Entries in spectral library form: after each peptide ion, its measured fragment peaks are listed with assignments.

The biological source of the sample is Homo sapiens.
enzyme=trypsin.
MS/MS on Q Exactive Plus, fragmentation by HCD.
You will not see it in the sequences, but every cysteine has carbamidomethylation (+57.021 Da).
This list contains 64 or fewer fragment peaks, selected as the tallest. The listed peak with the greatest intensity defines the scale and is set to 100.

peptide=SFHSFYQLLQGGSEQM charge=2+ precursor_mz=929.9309
120.081	44	immonium F
129.066	21	?
129.102	26	?
136.076	32	immonium Y
147.113	18	?
150.058	36	y1
158.045	20	?
167.081	22	?
175.120	24	?
199.072	37	?
217.082	26	?
225.098	30	?
231.061	31	?
240.098	48	?
242.150	27	?
243.109	18	int QGG
258.109	34	?
260.106	100	y2-H2O
261.089	80	y2-NH3
273.072	26	?
278.117	36	y2
292.129	19	?
295.104	18	?
307.142	26	?
313.114	46	?
354.155	42	b3-H2O
372.122	19	?
372.167	68	b3
388.098	80	?
424.147	23	?
441.185	40	b4-H2O
459.198	58	b4
473.188	28	?
501.182	79	?
572.219	81	?
578.271	20	a5
588.258	57	b5-H2O
591.258	21	?
606.265	38	b5
613.236	24	?
643.258	35	?
655.251	22	?
663.286	18	?
728.266	34	?
751.318	18	b6-H2O
769.329	53	b6
880.402	19	?
897.388	81	b7
942.361	20	?
982.475	22	a8
993.481	24	?
1010.473	72	b8
1041.428	26	?
1091.485	30	?
1100.551	28	?
1123.565	23	b9
1124.543	20	?
1206.514	31	?
1225.548	30	?
1229.605	28	?
1289.551	18	?
1296.589	39	?
1358.631	28	?
1359.683	19	?
Reliability: 0.99

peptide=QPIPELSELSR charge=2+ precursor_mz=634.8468
120.081	25	?
124.087	6	?
126.079	5	?
129.066	8	?
129.102	18	?
130.087	10	?
136.076	17	?
145.061	6	?
147.113	14	?
158.092	7	y1-NH3
159.113	22	?
171.077	9	?
173.056	5	?
174.055	5	?
175.119	28	y1
180.113	15	?
181.097	15	?
183.149	9	int PI-CO
189.087	6	int SE-CO
197.128	7	?
199.108	22	int PE-CO
201.087	5	?
201.123	6	int LS
204.134	5	?
208.108	63	b2-H2O
209.092	17	b2-NH3
211.144	6	int PI
216.098	5	?
217.082	8	int SE
219.080	5	?
226.119	7	b2
227.103	38	int PE
245.125	7	y2-NH3
258.145	5	?
262.152	5	y2
276.170	6	?
288.203	7	?
305.134	5	?
321.193	10	b3-H2O
322.176	18	b3-NH3
339.202	13	b3
340.186	12	int IPE
375.236	10	y3
456.742	5	y8-H2O++
465.749	22	y8++
504.277	6	y4
505.255	5	?
586.263	5	?
591.310	33	y5
625.840	51	precursor-H2O++
646.351	16	?
647.352	16	?
704.394	45	y6
759.435	10	?
760.441	13	?
815.427	6	y7-H2O
833.438	28	y7
858.462	5	?
876.444	6	b8-H2O
912.478	5	y8-H2O
913.466	6	y8-NH3
930.489	100	y8
1028.573	6	?
1043.570	27	y9
Reliability: 0.99

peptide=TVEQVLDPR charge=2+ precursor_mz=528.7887
120.081	31	?
128.107	3	?
129.066	6	?
129.102	21	?
130.087	9	?
136.076	28	?
141.066	3	?
143.118	3	?
147.113	11	?
155.081	2	?
158.092	7	y1-NH3
159.076	3	?
159.092	4	?
173.092	2	?
173.129	48	a2
175.119	29	y1
183.112	5	b2-H2O
183.149	3	?
185.091	4	int DP-CO
187.108	3	?
187.144	3	?
197.129	4	?
199.181	4	?
200.139	3	int QV-CO
201.124	18	b2
212.103	3	?
213.087	3	int DP
215.139	5	?
226.119	6	?
227.103	3	?
228.134	3	int QV
229.118	3	int VE
233.165	4	?
240.097	7	int EQ-H2O
244.166	3	?
249.160	3	?
254.163	3	y2-H2O
255.145	7	y2-NH3
258.108	6	int EQ
258.145	2	?
261.157	3	?
272.172	100	y2
288.203	3	?
307.680	13	?
311.172	3	?
339.167	4	?
373.211	3	?
398.229	3	?
480.239	3	?
500.291	5	?
586.791	3	?
599.354	4	y5
627.348	4	?
653.329	3	?
698.406	3	?
727.411	4	y6
782.363	4	?
856.452	12	y7
858.470	3	?
906.454	3	?
927.455	2	?
945.438	3	?
972.468	3	?
1034.543	4	?
Reliability: 0.99